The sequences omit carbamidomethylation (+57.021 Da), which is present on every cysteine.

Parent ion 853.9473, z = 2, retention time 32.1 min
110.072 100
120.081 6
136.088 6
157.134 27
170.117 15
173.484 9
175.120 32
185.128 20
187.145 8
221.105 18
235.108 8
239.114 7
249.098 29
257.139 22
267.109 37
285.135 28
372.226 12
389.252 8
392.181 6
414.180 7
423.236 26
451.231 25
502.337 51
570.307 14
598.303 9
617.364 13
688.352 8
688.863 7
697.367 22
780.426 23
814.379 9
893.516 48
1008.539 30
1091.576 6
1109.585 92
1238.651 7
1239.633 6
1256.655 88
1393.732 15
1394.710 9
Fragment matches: 175.12 [y(1)+], 389.25 [y(2)+], 502.34 [y(3)+], 617.36 [y(4)+], 780.43 [y(5)+], 893.52 [y(6)+], 1008.54 [y(7)+], 1109.59 [y(8)+], 1256.66 [y(9)+], 1393.73 [y(10)+], 697.37 [y(10)++], 185.13 [b(2)+], 451.23 [b(4)+], 598.30 [b(5)+], 814.38 [b(7)+], 372.23 [y(2)-NH3+], 1091.58 [y(8)-H2O+], 1238.65 [y(9)-H2O+], 1239.63 [y(9)-NH3+], 688.35 [y(10)-H2O++], 157.13 [a(2)+], 423.24 [a(4)+], 570.31 [a(5)+], 239.11 [internal-EH-CO], 249.10 [internal-EH-H2O], 257.14 [internal-HF-CO], 267.11 [internal-EH], 285.14 [internal-HF], 392.18 [internal-DLY], 414.18 [internal-EHF], 110.07 [H immonium], 120.08 [F immonium]
Best match: ALEHFTDLYDIK(+86.04)R 90%
Modifications: hydroxyisobutyrylation on K12; Precursor mass error: +7.3 ppm; Bond coverage: 11 of 12; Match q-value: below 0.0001; Neutral mass: 1705.880 Da

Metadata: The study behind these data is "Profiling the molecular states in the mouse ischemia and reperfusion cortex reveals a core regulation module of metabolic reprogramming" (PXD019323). Sample species: Mus musculus. Brain tissue lysed in 8 M urea, reduced, alkylated, trypsin digested; lactylpeptides enriched with pan anti-lactyllysine antibody beads; nanoLC (EASY-nLC 1000, 15 cm C18) on Q Exactive Plus, DDA top 12. Proteins were proteolysed with trypsin. MS2 spectra: HCD, acquired on Q Exactive Plus.